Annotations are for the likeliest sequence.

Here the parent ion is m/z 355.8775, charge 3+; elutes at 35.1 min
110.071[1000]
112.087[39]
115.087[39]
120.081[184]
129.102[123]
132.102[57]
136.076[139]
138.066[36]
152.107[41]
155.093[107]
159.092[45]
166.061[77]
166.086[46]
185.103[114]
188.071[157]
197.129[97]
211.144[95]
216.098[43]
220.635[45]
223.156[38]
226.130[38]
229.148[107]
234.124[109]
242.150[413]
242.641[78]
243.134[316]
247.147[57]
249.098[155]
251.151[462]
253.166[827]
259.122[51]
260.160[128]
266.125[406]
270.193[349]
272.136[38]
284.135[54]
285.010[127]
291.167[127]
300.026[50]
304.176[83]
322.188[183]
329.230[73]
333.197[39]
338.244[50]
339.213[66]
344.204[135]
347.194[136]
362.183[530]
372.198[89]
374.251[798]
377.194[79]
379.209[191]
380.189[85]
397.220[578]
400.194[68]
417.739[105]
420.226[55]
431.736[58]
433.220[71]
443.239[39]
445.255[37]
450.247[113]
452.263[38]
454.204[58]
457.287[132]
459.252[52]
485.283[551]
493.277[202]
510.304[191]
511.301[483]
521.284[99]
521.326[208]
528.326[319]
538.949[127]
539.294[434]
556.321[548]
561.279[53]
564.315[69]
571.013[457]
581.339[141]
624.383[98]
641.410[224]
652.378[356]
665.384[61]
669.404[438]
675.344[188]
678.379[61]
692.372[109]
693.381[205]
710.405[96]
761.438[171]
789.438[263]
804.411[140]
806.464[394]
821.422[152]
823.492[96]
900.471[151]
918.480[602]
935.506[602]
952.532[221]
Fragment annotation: 132.10: y1 +L, 260.16: y2 +Q, 397.22: y3 +H, 510.30: y4 +I, 581.34: y5 +A, 952.53: y8 +RSQ, 270.19: b2 +IR, 485.28: b4 +SQ, 556.32: b5 +A, 669.40: b6 +I, 806.46: b7 +H, 242.15: y2-H2O, 243.13: y2-NH3, 379.21: y3-H2O, 380.19: y3-NH3, 493.28: y4-NH3, 564.32: y5-NH3, 692.37: y6-NH3, 935.51: y8-NH3, 253.17: b2-NH3, 339.21: b3-H2O, 539.29: b5-NH3, 652.38: b6-NH3, 789.44: b7-NH3, 459.25: b8-NH3^2, 329.23: a3, 457.29: a4, 528.33: a5, 641.41: a6, 216.10: int(SQ), 223.16: int(IH-CO), 251.15: int(IH), 266.13: int(HQ), 322.19: int(AIH), 372.20: int(RSQ), 443.24: int(RSQA), 450.25: int(QAIH), 110.07: immonium H, 112.09: immonium R-NH3
Sequence: IRSQAIHQL [very high, 99%]
Mods: none
Theoretical neutral mass: 1064.6091 Da
Mass error: +1.5 ppm
Matched intensity: 57%
Protein match: Lysine--tRNA ligase (KARS1, Q15046)
Protein's organism: Homo sapiens
Measured neutral mass: 1064.611 Da

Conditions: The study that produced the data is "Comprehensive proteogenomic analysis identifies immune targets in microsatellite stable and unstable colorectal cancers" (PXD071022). Organism of origin: Homo sapiens. Recorded for this sample: material: primary tumor tissue (colon); clinical group: colorectal adenocarcinoma; extract: HLA class I peptides (W6/32 immunoprecipitation). Take into account that no protease digestion was applied to these peptides. Run on Orbitrap Ascend.